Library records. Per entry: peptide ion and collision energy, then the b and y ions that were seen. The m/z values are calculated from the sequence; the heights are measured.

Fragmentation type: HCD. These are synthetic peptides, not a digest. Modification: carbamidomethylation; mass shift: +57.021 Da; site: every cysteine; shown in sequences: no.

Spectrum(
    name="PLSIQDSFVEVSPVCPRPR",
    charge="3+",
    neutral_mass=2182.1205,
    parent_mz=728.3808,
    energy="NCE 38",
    productMz=[175.12,211.14,272.17,298.18,343.18,411.26,441.24,484.76,525.33,534.29,539.32,598.81,648.35,654.35,685.36,721.88,765.40,822.91,881.48,886.94,888.45,943.48,968.51,987.00,987.51,1043.54,1067.58,1196.62,1295.69],
    i=[12,55,21,52,1,2,20,15,15,23,1,18,19,4,6,16,87,34,27,37,2,22,29,87,100,26,18,15,6],
    ion=["y1","b2","y2","b3","y5^2+","b4","y7^2+","y8^2+","y4","y9^2+","b5","y10^2+","y11^2+","b6","y5","y12^2+","y13^2+","y14^2+","y7","y15^2+","b8","y16^2+","y8","y17^2+","b9","y18^2+","y9","y10","y11"]
)

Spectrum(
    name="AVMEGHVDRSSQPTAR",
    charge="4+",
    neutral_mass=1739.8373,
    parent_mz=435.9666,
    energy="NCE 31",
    productMz=[171.11,175.12,222.63,246.16,347.20,418.55,437.56,444.26,451.74,480.57,498.24,509.26,524.25,557.27,558.79,572.32,627.32,655.83,659.35,720.35,746.38,785.87],
    i=[23,11,7,2,4,24,36,33,16,17,5,27,76,7,57,3,19,100,3,61,3,7],
    ion=["b2","y1","y4^2+","y2","y3","y11^3+","y12^3+","y4","y8^2+","y13^3+","b9^2+","y9^2+","y14^3+","y15^3+","y10^2+","y5","y11^2+","y12^2+","y6","y13^2+","y7","y14^2+"]
)

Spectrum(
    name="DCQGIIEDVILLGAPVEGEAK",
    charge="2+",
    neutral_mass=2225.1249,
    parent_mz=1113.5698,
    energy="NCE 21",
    productMz=[147.11,218.15,276.06,404.12,404.21,461.14,533.26,574.23,687.31,729.38,800.41,816.36,857.44,931.38,970.52,976.04,1030.45,1083.60,1143.54,1196.69,1256.62,1295.76,1369.70,1410.78,1426.72,1497.76,1539.83,1652.91,1823.02],
    i=[1,4,2,3,6,8,5,17,11,40,23,6,100,4,28,2,16,23,17,12,18,3,23,4,6,6,7,7,1],
    ion=["y1","y2","b2","b3","y4","b4","y5","b5","b6","y7","y8","b7","y9","b8","y10","y19^2+","b9","y11","b10","y12","b11","y13","b12","y14","b13","b14","y15","y16","y18"]
)

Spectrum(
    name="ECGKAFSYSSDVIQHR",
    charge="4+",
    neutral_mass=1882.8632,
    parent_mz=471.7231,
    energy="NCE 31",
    productMz=[156.59,175.12,220.62,277.16,312.18,326.70,368.85,384.21,427.73,440.24,471.24,532.27,546.23,552.78,553.32,585.61,596.29,616.75,652.39,669.83,705.34,767.42,780.33,854.45,941.48,1191.58,1232.49],
    i=[1,29,2,12,42,21,4,20,38,100,92,5,2,24,89,2,27,2,30,7,7,30,2,25,30,1,6],
    ion=["y2^2+","y1","y3^2+","y4^2+","y2","y5^2+","y9^3+","y6^2+","y7^2+","y3","y8^2+","y14^3+","b5","y9^2+","y4","y15^3+","y10^2+","b11^2+","y5","y11^2+","y12^2+","y6","b7","y7","y8","y10","b11"]
)

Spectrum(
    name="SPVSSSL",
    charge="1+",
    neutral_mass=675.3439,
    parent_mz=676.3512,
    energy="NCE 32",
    productMz=[132.10,185.09,219.13,284.16,306.17,371.19,393.20,458.22,545.26,589.32],
    i=[2,72,24,100,6,65,11,17,9,14],
    ion=["y1","b2","y2","b3","y3","b4","y4","b5","b6","y6"]
)

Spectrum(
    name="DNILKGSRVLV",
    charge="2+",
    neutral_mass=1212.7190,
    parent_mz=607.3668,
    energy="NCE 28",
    productMz=[118.09,230.08,231.17,343.16,379.75,436.29,442.75,456.25,486.34,492.29,492.83,548.83,549.85,573.37,630.39,758.49,871.57,884.49,983.56,984.66],
    i=[2,96,6,88,9,17,9,16,3,12,15,32,36,9,100,76,52,1,2,3],
    ion=["y1","b2","y2","b3","y7^2+","y8^2+","b8^2+","b4","y4","b9^2+","y9^2+","b10^2+","y10^2+","y5","y6","y7","y8","b8","b9","y9"]
)

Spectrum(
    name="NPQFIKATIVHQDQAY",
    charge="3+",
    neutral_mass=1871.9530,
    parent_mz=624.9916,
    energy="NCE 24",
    productMz=[182.08,253.12,340.16,487.23,600.31,625.36,637.33,689.39,746.90,767.41,810.93,831.44,846.45],
    i=[31,7,2,1,2,100,2,2,6,2,15,1,25],
    ion=["y1","y2","b3","b4","b5","b11^2+","y11^2+","b12^2+","b13^2+","y13^2+","b14^2+","y14^2+","b15^2+"]
)

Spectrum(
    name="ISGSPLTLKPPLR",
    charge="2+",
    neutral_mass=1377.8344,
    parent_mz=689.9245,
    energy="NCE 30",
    productMz=[175.12,201.12,258.14,345.18,385.26,412.77,442.23,469.31,482.31,517.84,555.31,561.36,589.87,610.40,633.38,656.36,723.49,769.45,824.54,897.54,937.62,1034.67,1121.70,1178.73,1265.76],
    i=[9,14,4,10,4,9,6,1,100,84,4,13,25,36,45,8,23,8,34,5,11,69,1,16,8],
    ion=["y1","b2","b3","b4","y3","y7^2+","b5","y8^2+","y4","y9^2+","b6","y10^2+","y11^2+","y5","y12^2+","b7","y6","b8","y7","b9","y8","y9","y10","y11","y12"]
)

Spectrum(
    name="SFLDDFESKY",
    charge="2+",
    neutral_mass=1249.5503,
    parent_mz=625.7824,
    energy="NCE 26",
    productMz=[182.08,235.11,310.18,348.19,397.21,463.22,508.73,526.25,535.25,578.25,582.27,673.32,725.31,788.35,854.36,903.37,941.39,1016.46,1069.48,1163.53],
    i=[12,87,9,14,17,7,16,9,1,4,7,13,3,19,4,67,3,100,3,1],
    ion=["y1","b2","y2","b3","y3","b4","y8^2+","y4","b9^2+","b5","y9^2+","y5","b6","y6","b7","y7","b8","y8","b9","y9"]
)

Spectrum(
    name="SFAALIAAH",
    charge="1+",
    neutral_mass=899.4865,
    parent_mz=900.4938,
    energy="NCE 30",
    productMz=[156.08,227.11,235.11,298.15,306.14,377.18,411.24,490.27,524.32,603.35,666.39,674.39,745.42],
    i=[74,54,13,86,52,100,48,98,12,29,9,28,9],
    ion=["y1","y2","b2","y3","b3","b4","y4","b5","y5","b6","y7","b7","b8"]
)

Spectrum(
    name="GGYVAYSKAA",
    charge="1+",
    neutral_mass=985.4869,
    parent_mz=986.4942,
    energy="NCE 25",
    productMz=[278.11,289.19,376.22,377.18,448.22,539.28,610.32,611.28,698.31,709.39,826.41,872.45,897.45],
    i=[12,20,34,17,56,39,24,45,33,3,20,2,100],
    ion=["b3","y3","y4","b4","b5","y5","y6","b6","b7","y7","b8","y8","b9"]
)

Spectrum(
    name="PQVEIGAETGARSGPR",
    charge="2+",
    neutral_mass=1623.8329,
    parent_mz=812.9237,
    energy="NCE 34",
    productMz=[175.12,226.12,272.17,325.19,329.19,401.22,416.23,454.23,567.31,586.31,650.83,700.38,764.40,801.43,1001.51,1058.53,1171.62,1300.66,1399.73,1450.73],
    i=[17,100,7,30,6,10,7,44,13,41,11,24,13,19,9,33,16,9,9,7],
    ion=["y1","b2","y2","b3","y3","y8^2+","y4","b4","b5","y12^2+","y13^2+","y7","y15^2+","y8","y10","y11","y12","y13","y14","b15"]
)